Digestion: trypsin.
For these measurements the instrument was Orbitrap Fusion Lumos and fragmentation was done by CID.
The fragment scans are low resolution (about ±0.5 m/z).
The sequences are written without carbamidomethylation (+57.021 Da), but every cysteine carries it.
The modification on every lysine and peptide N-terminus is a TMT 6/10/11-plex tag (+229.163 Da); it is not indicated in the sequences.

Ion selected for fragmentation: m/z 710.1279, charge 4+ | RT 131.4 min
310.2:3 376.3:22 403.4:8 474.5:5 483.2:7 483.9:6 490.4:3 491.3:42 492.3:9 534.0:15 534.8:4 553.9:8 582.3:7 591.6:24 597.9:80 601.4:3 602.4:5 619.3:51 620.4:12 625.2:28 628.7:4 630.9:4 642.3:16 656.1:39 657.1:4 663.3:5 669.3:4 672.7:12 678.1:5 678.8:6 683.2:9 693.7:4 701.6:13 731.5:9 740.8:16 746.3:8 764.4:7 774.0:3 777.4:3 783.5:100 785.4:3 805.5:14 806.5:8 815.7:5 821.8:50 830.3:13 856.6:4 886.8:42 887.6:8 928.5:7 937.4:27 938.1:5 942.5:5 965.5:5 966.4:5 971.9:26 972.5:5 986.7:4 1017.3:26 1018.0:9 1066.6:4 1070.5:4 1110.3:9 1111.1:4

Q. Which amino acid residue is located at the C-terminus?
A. K, lysine.

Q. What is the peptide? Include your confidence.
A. RELHMLATEPPPGITCWQDK [confident, 99%]

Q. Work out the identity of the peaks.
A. 310.2 y3 2+, 376.3 y1, 403.4 y4 2+, 491.3 y2, 492.3 y2 M+1, 534.0 y6 2+, 553.9 b13 3+, 591.6 b8 2+ or b14 3+, 601.4 y3-H2O, 602.4 y3-NH3, 619.3 y3, 620.4 y3 M+1, 625.2 b15 3+, 656.1 b9 2+, 740.8 b17 3+, 764.4 y11 2+, 783.5 b18 3+, 805.5 y4, 806.5 y4 M+1, 821.8 b19 3+, 830.3 b13 2+, 886.8 b14 2+, 937.4 b15 2+, 965.5 y5, 971.9 y15 2+, 1017.3 b16 2+, 1066.6 y6, 1110.3 b17 2+

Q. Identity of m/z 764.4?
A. For m/z 764.4, the assignment is y11 2+: the last 11 residues (PPPGITCWQDK), charge 2+.

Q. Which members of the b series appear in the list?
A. b9, b13, b14, b15, b16, b17, b18 and b19.

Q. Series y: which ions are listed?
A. y1, y2, y3, y4, y5, y6, y11 and y15.

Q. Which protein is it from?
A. Ubiquitin-conjugating enzyme E2 T (UBE2T, Q9NPD8), residues 9 to 28.